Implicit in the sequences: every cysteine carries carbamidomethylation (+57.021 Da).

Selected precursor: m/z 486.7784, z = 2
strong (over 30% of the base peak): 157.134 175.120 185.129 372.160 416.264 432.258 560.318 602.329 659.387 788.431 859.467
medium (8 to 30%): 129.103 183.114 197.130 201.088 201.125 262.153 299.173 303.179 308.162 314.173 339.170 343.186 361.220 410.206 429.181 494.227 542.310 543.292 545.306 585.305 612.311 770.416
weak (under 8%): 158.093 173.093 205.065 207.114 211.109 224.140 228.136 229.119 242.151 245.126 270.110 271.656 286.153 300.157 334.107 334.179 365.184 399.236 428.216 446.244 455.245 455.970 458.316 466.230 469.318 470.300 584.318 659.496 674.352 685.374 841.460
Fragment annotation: 175.12 y1 +R, 262.15 y2 +S, 361.22 y3 +V, 432.26 y4 +A, 560.32 y5 +Q, 659.39 y6 +V, 788.43 y7 +E, 859.47 y8 +A, 185.13 b2 +IA, 314.17 b3 +E, 158.09 y1-NH3, 245.13 y2-NH3, 542.31 y5-H2O, 543.29 y5-NH3, 271.66 y5-H2O++, 770.42 y7-H2O, 841.46 y8-H2O, 157.13 a2, 173.09 int AE-CO, 201.09 int AE, 201.13 int EV-CO, 211.11 int EV-H2O, 228.14 int VQ, 229.12 int EV, 299.17 int VQA, 300.16 int AEV, 428.22 int AEVQ
Proposed sequence: IAEVQAVSR (prob. 99%)
Theoretical neutral mass: 971.5400 Da | Precursor error: +2.3 ppm | Intensity explained: 62% | Protein: E3 ubiquitin-protein ligase TRIM32 (TRIM32, Q13049) | Protein positions: 230-238 | Species: Homo sapiens | Neutral mass: 971.542 Da

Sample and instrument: Derived from Homo sapiens. Fragment ions were generated by HCD.